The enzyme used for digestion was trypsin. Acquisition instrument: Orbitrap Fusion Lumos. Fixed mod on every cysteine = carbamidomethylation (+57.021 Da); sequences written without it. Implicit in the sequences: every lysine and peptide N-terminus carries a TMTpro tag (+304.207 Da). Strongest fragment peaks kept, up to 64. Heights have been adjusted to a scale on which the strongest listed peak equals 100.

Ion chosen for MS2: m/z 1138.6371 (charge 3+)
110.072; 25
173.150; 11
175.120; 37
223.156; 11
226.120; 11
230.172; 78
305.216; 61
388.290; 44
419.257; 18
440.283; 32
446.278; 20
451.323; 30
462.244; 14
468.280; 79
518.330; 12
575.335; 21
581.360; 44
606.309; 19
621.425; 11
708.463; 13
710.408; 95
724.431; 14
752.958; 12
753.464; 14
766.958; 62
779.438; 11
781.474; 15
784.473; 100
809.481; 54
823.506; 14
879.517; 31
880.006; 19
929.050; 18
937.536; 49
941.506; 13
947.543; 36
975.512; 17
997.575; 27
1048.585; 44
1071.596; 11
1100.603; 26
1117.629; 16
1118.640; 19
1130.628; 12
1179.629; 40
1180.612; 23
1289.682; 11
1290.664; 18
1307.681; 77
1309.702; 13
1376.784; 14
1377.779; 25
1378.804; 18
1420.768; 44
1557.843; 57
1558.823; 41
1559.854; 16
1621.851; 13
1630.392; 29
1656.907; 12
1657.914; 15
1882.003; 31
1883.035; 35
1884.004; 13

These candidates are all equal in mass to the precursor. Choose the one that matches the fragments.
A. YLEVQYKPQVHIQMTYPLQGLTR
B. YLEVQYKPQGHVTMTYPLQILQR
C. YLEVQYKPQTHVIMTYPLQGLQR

Option: A; peptide: YLEVQYKPQVHIQMTYPLQGLTR. Matched b and y ions by option: 22 for A, 12 for B and 12 for C.

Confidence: 99%
Fragment ions: 110.072 imm. H, 175.120 y1+, 226.120 int. PQ, 305.216 cleaved tag, 440.283 a1+, 446.278 y4+, 468.280 b1+, 575.335 int. PQVHI, 581.360 b2+, 710.408 b3+, 724.431 int. QYK, 766.958 b7++, 784.473 y7+, 809.481 b4+, 823.506 int. VQYK, 879.517 b9++, 929.050 b10++, 937.536 b5+, 941.506 y16++, 947.543 y8+, 997.575 b11++, 1048.585 y9+, 1100.603 b6+, 1179.629 y10+, 1289.682 y11-H2O+, 1290.664 y11-NH3+, 1307.681 y11+, 1420.768 y12+, 1557.843 y13+, 1656.907 y14+, 1657.914 y14+ isotope, 1882.003 y16+